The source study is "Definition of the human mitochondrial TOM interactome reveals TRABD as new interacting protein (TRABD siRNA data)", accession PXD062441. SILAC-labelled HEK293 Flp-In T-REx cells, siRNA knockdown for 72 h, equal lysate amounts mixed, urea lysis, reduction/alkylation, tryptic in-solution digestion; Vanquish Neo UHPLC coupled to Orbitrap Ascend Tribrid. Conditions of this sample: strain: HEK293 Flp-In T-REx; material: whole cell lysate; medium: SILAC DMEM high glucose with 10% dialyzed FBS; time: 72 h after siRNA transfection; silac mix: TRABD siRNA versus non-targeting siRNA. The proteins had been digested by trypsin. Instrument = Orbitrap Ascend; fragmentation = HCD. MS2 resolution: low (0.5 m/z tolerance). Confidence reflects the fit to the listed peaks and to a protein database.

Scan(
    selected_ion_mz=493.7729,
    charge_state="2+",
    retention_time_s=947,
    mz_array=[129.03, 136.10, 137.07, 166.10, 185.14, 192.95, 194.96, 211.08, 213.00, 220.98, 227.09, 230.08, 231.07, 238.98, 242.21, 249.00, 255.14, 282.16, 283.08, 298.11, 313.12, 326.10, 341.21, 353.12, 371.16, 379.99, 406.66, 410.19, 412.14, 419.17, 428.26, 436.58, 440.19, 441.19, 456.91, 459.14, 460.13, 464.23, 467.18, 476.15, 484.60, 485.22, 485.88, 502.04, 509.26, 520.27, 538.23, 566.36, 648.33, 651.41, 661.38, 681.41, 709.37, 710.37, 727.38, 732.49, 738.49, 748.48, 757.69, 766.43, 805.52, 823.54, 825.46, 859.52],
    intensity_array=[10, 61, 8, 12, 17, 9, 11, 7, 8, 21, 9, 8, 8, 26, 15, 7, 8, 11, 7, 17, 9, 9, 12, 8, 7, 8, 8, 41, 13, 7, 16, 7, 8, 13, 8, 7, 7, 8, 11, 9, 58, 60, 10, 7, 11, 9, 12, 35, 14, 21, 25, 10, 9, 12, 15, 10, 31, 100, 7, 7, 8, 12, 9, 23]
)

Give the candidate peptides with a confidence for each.
HTPLPQQR(+10)
Match confidence: 0.99

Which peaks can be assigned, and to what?
y1 185.14; a2 211.08; b2 238.98; y2 313.12; y3 441.19; parent-18^2 485.22; y4 538.23; y5 651.41; y6 748.48

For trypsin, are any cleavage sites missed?
None.

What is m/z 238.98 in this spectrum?
For m/z 238.98, the assignment is b2: the first 2 residues (HT), charge 1+.

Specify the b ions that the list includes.
b2.

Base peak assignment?
For m/z 748.48, the assignment is y6: the last 6 residues (PLPQQR), charge 1+.